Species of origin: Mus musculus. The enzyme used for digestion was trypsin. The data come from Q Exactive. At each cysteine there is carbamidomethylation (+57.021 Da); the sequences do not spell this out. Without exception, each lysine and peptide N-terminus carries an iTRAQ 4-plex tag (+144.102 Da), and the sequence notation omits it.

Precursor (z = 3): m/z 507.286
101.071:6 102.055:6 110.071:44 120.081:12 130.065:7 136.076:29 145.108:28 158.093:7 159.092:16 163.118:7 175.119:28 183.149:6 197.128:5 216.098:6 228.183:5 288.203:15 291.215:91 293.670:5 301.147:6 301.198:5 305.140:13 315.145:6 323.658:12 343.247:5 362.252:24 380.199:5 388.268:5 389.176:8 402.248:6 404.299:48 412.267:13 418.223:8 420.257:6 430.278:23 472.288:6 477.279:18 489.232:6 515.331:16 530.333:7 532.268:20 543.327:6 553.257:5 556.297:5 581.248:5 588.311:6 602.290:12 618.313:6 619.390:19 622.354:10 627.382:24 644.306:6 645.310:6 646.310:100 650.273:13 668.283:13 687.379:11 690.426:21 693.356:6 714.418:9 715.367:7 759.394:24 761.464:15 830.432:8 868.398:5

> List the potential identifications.
1. CLNNLAASQLK [99%]

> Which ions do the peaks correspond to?
101.071 imm Q, 145.108 tag ion, 216.098 int(SQ), 291.215 y(1), 305.140 b(1), 404.299 y(2), 418.223 b(2), 515.331 y(3)-NH3, 532.268 b(3), 618.313 a(4), 619.390 y(4), 646.310 b(4), 690.426 y(5), 759.394 b(5), 761.464 y(6), 830.432 b(6)